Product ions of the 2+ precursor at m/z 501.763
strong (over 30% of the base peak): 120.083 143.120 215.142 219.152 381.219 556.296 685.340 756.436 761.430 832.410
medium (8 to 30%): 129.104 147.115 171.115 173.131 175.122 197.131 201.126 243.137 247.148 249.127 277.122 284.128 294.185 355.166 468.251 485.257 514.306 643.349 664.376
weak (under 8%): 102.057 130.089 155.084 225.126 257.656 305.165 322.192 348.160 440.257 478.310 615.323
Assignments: 175.12 = y1 +R | 322.19 = y2 +F | 485.26 = y3 +Y | 556.30 = y4 +A | 685.34 = y5 +E | 832.41 = y6 +F | 171.12 = b2 +AV | 305.17 = y2-NH3 | 143.12 = a2 | 348.16 = internal-FEA | 102.06 = immonium E | 120.08 = immonium F
Leading candidate: AVFEAYFR
ID confidence: secure
Not ruled out: none close
Modified residues: none; Molecular formula: C49H67N11O12; Matched intensity: 39%; Bond coverage: 6 of 7; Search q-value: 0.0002; Precursor neutral mass: 1001.511 Da

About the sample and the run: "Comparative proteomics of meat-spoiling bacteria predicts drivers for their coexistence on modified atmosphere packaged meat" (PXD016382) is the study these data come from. Recorded for this sample: material: bacterial cells; medium: meat simulation medium; time: exponential growth phase. The digest was prepared with trypsin. Which instrument and fragmentation? Q Exactive HF-X and HCD.